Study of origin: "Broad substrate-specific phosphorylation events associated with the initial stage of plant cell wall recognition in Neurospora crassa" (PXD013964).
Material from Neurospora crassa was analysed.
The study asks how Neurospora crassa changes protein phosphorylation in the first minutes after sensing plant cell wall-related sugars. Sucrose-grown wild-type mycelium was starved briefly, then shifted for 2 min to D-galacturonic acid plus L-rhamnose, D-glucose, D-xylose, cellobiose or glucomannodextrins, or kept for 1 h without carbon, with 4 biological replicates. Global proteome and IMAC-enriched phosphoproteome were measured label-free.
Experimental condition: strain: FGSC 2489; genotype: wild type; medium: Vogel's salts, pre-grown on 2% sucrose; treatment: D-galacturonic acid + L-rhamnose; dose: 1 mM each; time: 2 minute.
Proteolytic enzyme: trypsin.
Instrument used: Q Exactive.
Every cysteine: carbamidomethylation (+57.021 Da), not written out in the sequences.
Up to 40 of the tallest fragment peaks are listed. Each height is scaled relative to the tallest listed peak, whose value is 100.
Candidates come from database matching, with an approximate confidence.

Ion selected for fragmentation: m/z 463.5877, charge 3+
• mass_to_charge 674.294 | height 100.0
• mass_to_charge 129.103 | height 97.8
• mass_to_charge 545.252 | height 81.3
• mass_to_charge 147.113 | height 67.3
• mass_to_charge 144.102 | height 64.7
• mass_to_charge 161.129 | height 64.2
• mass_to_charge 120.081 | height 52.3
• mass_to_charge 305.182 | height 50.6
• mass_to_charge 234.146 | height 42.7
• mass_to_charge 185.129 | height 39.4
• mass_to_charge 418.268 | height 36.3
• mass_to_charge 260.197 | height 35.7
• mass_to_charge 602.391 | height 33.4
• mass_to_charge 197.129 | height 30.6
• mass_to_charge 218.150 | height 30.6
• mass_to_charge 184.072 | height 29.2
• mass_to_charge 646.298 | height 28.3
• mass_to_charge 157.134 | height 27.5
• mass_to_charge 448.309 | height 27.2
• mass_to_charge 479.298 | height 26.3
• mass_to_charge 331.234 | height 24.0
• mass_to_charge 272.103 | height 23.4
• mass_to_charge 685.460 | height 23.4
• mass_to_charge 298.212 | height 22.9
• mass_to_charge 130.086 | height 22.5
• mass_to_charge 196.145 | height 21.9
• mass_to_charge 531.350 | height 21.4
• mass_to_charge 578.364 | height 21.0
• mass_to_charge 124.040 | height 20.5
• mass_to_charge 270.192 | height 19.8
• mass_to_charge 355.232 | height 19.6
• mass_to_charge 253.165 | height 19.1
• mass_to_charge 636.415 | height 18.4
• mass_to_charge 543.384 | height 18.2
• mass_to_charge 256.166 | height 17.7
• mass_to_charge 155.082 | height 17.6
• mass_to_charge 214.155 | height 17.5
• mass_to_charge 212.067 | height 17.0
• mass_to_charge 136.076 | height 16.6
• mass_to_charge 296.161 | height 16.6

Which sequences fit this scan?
{"RICDEIAIIASK": "99%"}

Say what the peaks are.
ion	m/z
y1-H2O+	129.103
y1-NH3+	130.086
y1+	147.113
y2+	234.146
b2-NH3+	253.165
b2+	270.192
internal IAI	298.212
y3+	305.182
y4+	418.268
y5+	531.350
b4+	545.252
y6+	602.391
a5+	646.298
b5+	674.294

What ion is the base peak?
Peak at m/z 674.294, assigned b5+: the first 5 residues (RICDE), charge 1+.

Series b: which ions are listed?
b2, b4 and b5.

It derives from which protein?
Small ribosomal subunit protein eS17 (rps-17, P27770), residues 33 to 44.

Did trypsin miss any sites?
The number of missed sites is 1: after R1.